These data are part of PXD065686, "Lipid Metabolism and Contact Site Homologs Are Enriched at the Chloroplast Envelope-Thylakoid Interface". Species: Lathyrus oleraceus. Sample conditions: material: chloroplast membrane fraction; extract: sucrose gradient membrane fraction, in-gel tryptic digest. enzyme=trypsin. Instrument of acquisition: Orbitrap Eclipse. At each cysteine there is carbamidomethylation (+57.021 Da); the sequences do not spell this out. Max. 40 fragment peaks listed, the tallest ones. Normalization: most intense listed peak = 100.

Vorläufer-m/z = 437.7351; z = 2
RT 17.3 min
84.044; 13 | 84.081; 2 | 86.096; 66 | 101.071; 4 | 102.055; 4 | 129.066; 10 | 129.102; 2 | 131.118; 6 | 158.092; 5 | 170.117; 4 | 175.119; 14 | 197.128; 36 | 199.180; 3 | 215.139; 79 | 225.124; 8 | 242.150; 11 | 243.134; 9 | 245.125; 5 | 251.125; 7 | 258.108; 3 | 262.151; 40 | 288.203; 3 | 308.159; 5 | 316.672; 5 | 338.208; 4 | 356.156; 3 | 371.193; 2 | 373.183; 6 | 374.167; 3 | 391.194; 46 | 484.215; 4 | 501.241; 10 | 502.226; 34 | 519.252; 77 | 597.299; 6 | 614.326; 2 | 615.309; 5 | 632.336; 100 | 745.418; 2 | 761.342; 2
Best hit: EILQESR
Assignment confidence: almost certain, 99%
Molecular formula: C36H63N11O14 | Calculated monoisotopic mass: 873.4556 Da | Matched intensity: 87% | Cleavages seen: 6 of 6 | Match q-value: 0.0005 | Neutral mass: 873.456 Da
Assigned peaks:
y1	175.119
y2	262.151
y3	391.194
y4	519.252
y5	632.336
y5^2	316.672
y6	745.418
b2	243.134
y1-17	158.092
y2-17	245.125
y3-18	373.183
y3-17	374.167
y4-18	501.241
y4-17	502.226
y4-18^2	251.125
y5-18	614.326
y5-17	615.309
y5-17^2	308.159
b2-18	225.124
b3-18	338.208
a1	102.055
a2	215.139
internal-LQ	242.150
internal-QE	258.108
internal-LQE	371.193
Imm-E-18	84.044
Imm-L/I	86.096
Imm-Q	101.071